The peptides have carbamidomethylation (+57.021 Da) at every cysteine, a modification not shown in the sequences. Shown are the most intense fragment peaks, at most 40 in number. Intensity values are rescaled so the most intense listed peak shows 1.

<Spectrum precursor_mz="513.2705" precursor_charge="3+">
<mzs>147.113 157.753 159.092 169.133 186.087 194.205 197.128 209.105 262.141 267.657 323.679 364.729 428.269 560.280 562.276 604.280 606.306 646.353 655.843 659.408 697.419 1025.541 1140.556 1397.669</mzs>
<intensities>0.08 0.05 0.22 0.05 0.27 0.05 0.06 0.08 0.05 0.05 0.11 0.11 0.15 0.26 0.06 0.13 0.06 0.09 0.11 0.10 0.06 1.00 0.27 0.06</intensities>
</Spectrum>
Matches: {"AGVVAHIEDLRDDK": 0.90}
Modifications: none; Matched intensity: 23%; Cleavages seen: 6 of 13; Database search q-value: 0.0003; Protein: Myosin-1 (myo-1, P02567); Organism: Caenorhabditis elegans; Measured neutral mass: 1536.790 Da
Fragment annotation:
1140.56,y9
323.68,y5++
655.84,y11++
646.35,y5
147.11,y1
606.31,y10++
562.28,y9-NH3++
262.14,y2

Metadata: Organism(s): Caenorhabditis elegans. Experimental condition: material: whole worm lysate, RNA bait pulldown; time: gravid adult; medium: NGM plates with E. coli HB101. Protease: trypsin. MS used: Q Exactive. Fragments with a clear isotope pattern were recalculated as singly charged ions.